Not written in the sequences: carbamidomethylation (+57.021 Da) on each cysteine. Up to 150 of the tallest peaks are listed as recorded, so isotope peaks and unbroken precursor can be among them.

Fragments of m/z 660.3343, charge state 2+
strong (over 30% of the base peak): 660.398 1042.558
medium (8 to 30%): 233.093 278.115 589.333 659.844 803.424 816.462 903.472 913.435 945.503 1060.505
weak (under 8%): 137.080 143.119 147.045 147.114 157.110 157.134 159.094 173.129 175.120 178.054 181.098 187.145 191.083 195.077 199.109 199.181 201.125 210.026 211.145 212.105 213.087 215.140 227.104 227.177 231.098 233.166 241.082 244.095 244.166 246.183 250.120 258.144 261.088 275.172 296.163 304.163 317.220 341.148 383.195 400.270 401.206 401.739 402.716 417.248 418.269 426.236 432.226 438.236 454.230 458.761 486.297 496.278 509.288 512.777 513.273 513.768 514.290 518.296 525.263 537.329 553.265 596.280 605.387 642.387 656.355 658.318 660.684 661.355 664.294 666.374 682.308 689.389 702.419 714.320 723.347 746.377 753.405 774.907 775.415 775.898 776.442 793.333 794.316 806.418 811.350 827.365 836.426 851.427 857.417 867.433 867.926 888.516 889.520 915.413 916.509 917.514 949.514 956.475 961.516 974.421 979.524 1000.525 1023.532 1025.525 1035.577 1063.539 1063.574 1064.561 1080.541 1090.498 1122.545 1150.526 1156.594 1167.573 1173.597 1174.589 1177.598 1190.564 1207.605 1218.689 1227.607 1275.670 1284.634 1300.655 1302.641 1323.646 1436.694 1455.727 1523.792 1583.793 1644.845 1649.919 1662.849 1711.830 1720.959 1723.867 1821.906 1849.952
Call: YNPENLATLER (secure, 99%)
Mods: none
Chemical formula: C57H90N16O20
Calculated monoisotopic mass: 1318.6517 Da
Precursor mass error: +1.8 ppm
Share of listed intensity explained: 30%
Cleavages seen: 10 of 10
Protein: Eukaryotic translation initiation factor 3 subunit K (EIF3K, Q9UBQ5)
Position in protein: 21-31
Taxon: Homo sapiens
Neutral mass: 1318.654 Da
Order taken from the database: none
Identified fragments:
y1-H2O	157.110
y1	175.120
a2	250.120
b2-NH3	261.088
b2	278.115
y2	304.163
internal NPE	341.148
y3	417.248
internal PENL	454.230
y9-H2O^2	512.777
y9-NH3^2	513.273
y4	518.296
y5	589.333
y6	702.419
b6-NH3	714.320
y7	816.462
y8	945.503
y9-NH3	1025.525
y9	1042.558
y10	1156.594

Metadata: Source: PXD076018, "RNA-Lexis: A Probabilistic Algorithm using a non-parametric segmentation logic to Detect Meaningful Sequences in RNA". Taxon: Homo sapiens. The enzyme used for digestion was trypsin. Mass spectrometer: Orbitrap Exploris 480. The software merged each recognised isotope cluster into one peak at charge 1.